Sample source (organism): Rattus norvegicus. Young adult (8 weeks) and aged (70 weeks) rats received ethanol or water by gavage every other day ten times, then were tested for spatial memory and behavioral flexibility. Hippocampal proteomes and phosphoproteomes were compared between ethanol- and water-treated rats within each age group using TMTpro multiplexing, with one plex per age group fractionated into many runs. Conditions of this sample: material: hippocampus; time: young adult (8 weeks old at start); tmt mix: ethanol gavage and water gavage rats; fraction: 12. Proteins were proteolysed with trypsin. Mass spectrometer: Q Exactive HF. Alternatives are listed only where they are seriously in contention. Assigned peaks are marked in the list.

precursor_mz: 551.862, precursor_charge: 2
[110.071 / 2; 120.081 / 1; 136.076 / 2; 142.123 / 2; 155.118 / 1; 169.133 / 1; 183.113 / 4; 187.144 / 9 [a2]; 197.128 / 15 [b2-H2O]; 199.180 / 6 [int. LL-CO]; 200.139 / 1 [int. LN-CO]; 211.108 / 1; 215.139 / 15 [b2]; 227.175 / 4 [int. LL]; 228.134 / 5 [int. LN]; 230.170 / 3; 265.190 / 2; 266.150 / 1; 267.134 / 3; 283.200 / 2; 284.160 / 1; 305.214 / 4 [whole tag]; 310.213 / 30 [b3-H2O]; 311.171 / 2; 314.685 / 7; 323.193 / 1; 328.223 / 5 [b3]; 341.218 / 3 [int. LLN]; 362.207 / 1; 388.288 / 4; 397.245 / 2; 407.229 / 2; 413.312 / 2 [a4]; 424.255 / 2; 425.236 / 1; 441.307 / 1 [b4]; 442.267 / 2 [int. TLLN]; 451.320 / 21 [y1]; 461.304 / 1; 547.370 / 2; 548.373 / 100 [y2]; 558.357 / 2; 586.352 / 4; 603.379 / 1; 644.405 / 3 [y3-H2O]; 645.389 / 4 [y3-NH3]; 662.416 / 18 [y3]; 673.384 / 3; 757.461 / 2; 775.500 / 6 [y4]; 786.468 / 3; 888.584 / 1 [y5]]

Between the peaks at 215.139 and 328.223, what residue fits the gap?
Subtraction gives 113.084, which matches the residue mass of leucine or isoleucine (L/I) (113.084).

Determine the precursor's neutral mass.
Using (m/z − 1.00728) × 2, the mass is 1101.709 Da.

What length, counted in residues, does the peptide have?
It has 7 residues.

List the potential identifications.
LTLLNPK(tmtpro)
Conf.: probable, 95%
Also possible: none